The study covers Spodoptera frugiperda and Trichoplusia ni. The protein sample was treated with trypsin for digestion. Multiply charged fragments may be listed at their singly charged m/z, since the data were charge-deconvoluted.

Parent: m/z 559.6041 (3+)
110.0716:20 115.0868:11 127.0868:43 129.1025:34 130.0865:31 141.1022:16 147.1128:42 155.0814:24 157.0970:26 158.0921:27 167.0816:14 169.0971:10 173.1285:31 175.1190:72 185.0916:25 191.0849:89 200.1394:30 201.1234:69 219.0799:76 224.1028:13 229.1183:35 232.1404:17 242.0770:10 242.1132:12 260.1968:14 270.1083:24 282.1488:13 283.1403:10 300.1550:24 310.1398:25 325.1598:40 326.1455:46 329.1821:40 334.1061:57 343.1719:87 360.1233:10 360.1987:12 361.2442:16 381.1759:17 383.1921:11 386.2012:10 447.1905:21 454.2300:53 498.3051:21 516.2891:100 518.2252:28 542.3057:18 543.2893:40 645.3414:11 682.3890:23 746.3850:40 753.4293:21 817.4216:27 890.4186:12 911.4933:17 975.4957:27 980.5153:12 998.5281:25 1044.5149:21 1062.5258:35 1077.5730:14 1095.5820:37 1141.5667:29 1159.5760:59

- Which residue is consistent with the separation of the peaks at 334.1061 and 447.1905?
  The difference is 113.0844, which corresponds to leucine or isoleucine (L/I), residue mass 113.0841.

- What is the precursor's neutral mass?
  1675.790 Da, found by subtracting 1.00728 from the m/z and multiplying the difference by 3.

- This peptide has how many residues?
  16 residues in total.

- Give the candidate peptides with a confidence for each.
  M[Oxidation]ADLAPSGTATM[Oxidation]HTIK - firm, 99%

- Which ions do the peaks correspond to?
  147.1128: y1
260.1968: y2
361.2442: y3
498.3051: y4
645.3414: y5
746.3850: y6
817.4216: y7
975.4957: y9
1062.5258: y10
1159.5760: y11
219.0799: b2
334.1061: b3
447.1905: b4
518.2252: b5
129.1025: y1-H2O
130.0865: y1-NH3
682.3890: y6-CH4SO
753.4293: y7-CH4SO
911.4933: y9-CH4SO
998.5281: y10-CH4SO
1044.5149: y10-H2O
1095.5820: y11-CH4SO
1141.5667: y11-H2O
155.0814: b2-CH4SO
270.1083: b3-CH4SO
383.1921: b4-CH4SO
454.2300: b5-CH4SO
191.0849: a2
224.1028: internal PSG-H2O
242.1132: internal PSG
300.1550: internal ADL
110.0716: imm(H)